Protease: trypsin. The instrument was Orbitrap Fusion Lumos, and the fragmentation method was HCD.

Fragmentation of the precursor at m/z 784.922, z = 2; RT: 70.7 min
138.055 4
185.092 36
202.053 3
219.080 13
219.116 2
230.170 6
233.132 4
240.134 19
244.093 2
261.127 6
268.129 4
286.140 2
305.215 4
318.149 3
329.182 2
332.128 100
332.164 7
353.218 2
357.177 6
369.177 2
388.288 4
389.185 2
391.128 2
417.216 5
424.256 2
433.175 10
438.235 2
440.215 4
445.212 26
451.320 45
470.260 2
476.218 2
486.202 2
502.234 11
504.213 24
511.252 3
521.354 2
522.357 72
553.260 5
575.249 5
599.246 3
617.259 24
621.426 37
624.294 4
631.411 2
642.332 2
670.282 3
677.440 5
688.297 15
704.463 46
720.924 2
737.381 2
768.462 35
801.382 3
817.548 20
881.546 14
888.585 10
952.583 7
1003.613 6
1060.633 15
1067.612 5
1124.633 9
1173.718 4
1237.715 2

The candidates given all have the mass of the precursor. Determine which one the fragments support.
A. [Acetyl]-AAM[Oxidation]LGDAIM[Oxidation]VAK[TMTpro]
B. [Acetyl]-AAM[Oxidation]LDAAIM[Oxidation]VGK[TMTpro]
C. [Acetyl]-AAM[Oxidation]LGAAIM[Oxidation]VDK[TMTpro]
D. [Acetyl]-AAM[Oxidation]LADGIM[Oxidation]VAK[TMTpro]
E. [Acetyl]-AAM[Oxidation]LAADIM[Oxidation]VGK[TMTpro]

A; [Acetyl]-AAM[Oxidation]LGDAIM[Oxidation]VAK[TMTpro].

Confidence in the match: very high, 99%
Annotation: 185.092: b2, 219.080: int AM[Oxidation], 233.132: int M[Oxidation]L-28, 244.093: int GDA, 261.127: int M[Oxidation]L, 268.129: b3-64, 286.140: int LGD, 305.215: whole tag, 318.149: int M[Oxidation]LG, 332.128: b3, 332.164: int AM[Oxidation]L, 357.177: int LGDA, 389.185: int AM[Oxidation]LG, 417.216: a4, 433.175: int M[Oxidation]LGD, 438.235: b5-64, 445.212: b4, 451.320: y1, 502.234: b5, 522.357: y2, 553.260: b6-64, 599.246: b6-18, 617.259: b6, 621.426: y3, 670.282: b7-18, 688.297: b7, 704.463: y4-64, 737.381: b8-64, 768.462: y4, 801.382: b8, 817.548: y5-64, 881.546: y5, 888.585: y6-64, 952.583: y6, 1003.613: y7-64, 1060.633: y8-64, 1067.612: y7, 1124.633: y8, 1173.718: y9-64, 1237.715: y9